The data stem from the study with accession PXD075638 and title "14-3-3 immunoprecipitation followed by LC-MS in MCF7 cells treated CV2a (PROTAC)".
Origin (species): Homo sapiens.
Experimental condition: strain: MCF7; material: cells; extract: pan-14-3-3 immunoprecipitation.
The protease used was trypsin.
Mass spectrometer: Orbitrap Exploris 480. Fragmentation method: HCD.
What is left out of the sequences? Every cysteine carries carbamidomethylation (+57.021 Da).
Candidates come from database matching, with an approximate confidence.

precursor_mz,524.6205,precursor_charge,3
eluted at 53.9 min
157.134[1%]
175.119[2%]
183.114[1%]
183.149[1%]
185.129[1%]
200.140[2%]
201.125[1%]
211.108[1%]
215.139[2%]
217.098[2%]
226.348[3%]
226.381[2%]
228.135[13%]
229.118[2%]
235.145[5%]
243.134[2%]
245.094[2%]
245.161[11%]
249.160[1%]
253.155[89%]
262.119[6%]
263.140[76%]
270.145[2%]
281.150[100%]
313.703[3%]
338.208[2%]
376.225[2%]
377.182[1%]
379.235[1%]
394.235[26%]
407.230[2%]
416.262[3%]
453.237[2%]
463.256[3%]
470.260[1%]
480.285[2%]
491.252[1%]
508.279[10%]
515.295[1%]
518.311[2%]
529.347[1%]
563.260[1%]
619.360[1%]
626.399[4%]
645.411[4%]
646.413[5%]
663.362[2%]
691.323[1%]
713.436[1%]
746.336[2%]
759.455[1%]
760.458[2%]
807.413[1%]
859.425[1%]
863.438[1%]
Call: KMEVEELSPLALGR (probable, 90%)
Matched intensity: 4%
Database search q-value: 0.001
Species: Homo sapiens
Neutral mass: 1570.840 Da
Explained peaks: y6+ at 626.399; y4+ at 416.262; y6++ at 313.703; y1+ at 175.119; b6+ at 746.336; y5+ at 529.347; b7+ at 859.425; y7+ at 713.436